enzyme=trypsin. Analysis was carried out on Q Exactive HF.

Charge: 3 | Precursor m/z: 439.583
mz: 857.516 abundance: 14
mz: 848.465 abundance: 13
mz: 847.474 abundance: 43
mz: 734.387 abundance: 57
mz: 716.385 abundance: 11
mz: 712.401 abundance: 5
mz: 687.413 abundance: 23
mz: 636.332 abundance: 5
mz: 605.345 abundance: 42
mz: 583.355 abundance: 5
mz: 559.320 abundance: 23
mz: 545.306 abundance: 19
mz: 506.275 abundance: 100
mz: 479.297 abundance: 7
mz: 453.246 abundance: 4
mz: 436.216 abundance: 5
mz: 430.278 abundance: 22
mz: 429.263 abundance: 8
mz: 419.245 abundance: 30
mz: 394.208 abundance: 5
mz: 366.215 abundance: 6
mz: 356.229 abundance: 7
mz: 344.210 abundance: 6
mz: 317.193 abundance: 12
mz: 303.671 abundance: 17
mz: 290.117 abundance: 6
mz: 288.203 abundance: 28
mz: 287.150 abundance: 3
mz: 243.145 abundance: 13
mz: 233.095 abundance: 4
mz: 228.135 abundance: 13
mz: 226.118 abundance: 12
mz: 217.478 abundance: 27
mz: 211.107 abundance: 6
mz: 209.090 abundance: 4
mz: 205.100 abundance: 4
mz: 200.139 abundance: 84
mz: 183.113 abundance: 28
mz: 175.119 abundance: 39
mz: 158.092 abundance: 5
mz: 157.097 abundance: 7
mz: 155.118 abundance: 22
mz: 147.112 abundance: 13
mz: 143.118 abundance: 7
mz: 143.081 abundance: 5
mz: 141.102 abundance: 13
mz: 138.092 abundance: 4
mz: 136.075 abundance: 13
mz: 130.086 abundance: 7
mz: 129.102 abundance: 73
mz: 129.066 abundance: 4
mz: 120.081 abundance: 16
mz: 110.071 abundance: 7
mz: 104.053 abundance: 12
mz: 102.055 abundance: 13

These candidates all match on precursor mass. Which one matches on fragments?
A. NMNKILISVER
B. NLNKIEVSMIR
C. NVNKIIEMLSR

Chosen: B (NLNKIEVSMIR). Number of matched b and y ions: 1 for A, 11 for B and 2 for C.

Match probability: 0.99
Assignments: immonium E at 102.055 | immonium M at 104.053 | y1-NH3 at 158.092 | y1 at 175.119 | a2 at 200.139 | b2-NH3 at 211.107 | b2 at 228.135 | internal-NK at 243.145 | y2 at 288.203 | internal-LNK at 356.229 | y3 at 419.245 | b4-NH3 at 453.246 | y4 at 506.275 | y9++ at 545.306 | b5 at 583.355 | y5 at 605.345 | b6 at 712.401 | y6 at 734.387 | y7 at 847.474